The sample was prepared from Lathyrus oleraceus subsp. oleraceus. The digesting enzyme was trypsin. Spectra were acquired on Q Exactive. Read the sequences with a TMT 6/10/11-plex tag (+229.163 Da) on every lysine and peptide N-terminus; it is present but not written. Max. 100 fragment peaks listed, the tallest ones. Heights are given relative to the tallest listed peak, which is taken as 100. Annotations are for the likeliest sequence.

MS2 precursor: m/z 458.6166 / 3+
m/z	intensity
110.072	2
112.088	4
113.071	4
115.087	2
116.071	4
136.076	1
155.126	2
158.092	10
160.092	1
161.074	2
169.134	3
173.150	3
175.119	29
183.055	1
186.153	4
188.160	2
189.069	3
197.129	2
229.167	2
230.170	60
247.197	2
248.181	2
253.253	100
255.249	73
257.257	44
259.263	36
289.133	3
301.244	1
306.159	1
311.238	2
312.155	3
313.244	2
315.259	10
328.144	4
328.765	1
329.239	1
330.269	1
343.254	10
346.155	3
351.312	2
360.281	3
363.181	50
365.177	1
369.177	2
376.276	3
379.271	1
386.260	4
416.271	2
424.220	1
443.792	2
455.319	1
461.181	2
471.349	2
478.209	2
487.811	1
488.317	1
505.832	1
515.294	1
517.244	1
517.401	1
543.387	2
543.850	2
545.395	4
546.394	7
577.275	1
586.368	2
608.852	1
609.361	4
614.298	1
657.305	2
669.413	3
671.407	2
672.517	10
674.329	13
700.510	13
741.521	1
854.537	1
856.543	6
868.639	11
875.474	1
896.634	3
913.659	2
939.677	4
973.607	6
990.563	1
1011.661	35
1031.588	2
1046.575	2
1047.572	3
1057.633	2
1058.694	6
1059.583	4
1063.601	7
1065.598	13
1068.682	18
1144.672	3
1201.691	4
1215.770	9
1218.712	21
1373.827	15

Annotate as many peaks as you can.
y1 +R at 175.119 | y2 +M at 306.159 | y3 +G at 363.181 | y4 +D at 478.209 | y5 +V at 577.275 | y6 +P at 674.329 | y7 +K at 1031.588 | b1 +I at 343.254 | b2 +K at 700.510 | b4 +PV at 896.634 | b5 +D at 1011.661 | b6 +G at 1068.682 | y1-NH3 at 158.092 | y2-NH3 at 289.133 | y3-NH3 at 346.155 | y4-NH3 at 461.181 | y6-NH3 at 657.305 | a1 at 315.259 | a2 at 672.517 | a4 at 868.639 | precursor at 1373.827 | PVD internal at 312.155 | PVDG internal at 369.177 | KPVD internal at 669.413 | imm. R-NH3 at 112.088 | tag ion at 230.170

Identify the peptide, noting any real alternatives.
IKPVDGMR
Est. probability: 99%

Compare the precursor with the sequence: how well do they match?
The theoretical value, m/z 458.6162, yields a relative error of +1.0 ppm.

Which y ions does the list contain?
y1, y2, y3, y4, y5, y6 and y7.

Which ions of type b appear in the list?
b1, b2, b4, b5 and b6.

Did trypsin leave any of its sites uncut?
No.